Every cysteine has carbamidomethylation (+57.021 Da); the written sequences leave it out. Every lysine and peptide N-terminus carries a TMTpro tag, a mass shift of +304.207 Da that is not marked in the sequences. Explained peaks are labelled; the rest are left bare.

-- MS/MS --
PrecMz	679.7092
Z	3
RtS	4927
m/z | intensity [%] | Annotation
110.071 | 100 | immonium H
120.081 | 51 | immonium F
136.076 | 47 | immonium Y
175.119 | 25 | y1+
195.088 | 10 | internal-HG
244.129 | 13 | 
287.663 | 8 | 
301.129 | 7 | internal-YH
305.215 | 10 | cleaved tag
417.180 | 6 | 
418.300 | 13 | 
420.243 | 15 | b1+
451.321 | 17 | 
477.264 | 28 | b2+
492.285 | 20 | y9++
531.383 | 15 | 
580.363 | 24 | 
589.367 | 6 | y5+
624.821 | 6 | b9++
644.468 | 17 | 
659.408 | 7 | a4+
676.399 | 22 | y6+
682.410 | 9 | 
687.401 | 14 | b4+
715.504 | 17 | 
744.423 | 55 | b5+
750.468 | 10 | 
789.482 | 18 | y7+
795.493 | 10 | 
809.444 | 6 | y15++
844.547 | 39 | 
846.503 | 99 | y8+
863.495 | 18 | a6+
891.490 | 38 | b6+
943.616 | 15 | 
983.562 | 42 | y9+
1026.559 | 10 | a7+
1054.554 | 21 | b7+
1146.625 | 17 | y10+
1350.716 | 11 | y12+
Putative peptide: DGPLGFYHGLSSTLLR
Match probability: 99%
Chemical formula: C87[13C]7H146N22[15N]2O26 | Error: +2.1 ppm | Bonds covered: 11 of 15 | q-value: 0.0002 | Taxon: Homo sapiens

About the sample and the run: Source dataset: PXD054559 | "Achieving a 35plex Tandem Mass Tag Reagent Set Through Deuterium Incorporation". Sampled organism(s): Homo sapiens. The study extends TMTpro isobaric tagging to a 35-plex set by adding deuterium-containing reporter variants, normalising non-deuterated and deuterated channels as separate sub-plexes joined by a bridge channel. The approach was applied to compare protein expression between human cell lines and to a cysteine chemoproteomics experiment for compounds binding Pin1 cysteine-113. Sample conditions: material: cells. The enzyme used for digestion was trypsin. Frag. method: HCD.